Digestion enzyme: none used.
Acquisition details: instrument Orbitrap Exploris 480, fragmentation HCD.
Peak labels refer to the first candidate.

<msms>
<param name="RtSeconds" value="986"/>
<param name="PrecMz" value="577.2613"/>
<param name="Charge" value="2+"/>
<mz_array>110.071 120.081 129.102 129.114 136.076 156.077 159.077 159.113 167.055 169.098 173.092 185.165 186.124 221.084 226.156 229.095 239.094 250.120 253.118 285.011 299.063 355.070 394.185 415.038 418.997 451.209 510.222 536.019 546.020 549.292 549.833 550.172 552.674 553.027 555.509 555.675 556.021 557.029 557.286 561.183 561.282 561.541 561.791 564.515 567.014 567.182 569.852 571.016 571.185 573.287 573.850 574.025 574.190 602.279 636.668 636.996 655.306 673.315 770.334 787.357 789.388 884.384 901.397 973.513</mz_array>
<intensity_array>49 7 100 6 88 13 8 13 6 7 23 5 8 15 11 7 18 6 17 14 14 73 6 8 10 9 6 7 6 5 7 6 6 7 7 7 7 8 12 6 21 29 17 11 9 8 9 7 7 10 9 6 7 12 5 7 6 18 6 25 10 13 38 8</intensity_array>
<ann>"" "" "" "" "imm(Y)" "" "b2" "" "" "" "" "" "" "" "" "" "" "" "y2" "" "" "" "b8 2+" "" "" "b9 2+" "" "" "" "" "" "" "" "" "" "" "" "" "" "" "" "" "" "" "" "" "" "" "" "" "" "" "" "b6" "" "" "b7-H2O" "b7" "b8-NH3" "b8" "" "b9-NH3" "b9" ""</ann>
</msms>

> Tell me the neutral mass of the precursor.
1152.508 Da; that is (m/z − 1.00728) times 2.

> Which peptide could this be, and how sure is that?
* TGKEDAANNYA - secure, 98%

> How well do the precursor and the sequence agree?
That is an error of +2.9 ppm, since the calculated m/z is 577.2596.

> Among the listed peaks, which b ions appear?
b2, b6, b7, b8 and b9.

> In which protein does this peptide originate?
Tubulin alpha-1A chain (TUBA1A, Q71U36, Homo sapiens), residues 94 to 104; the same sequence is also encoded elsewhere (other genes: 6).

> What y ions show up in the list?
y2.